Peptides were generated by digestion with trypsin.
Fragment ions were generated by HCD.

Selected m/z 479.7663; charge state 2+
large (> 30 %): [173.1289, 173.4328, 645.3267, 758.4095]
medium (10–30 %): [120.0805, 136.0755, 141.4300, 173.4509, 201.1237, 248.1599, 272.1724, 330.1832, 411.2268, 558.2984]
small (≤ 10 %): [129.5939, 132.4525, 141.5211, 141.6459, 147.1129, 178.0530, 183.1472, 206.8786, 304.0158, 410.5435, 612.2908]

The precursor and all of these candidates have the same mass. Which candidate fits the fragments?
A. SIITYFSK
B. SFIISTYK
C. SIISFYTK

C, peptide SIISFYTK. Matched b and y ions: 4 for A, 2 for B and 7 for C.

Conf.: 0.99
Marked peaks: 147.1129 = y1+, 248.1599 = y2+, 411.2268 = y3+, 558.2984 = y4+, 645.3267 = y5+, 758.4095 = y6+, 201.1237 = b2+, 173.1289 = a2+, 120.0805 = Imm-F, 136.0755 = Imm-Y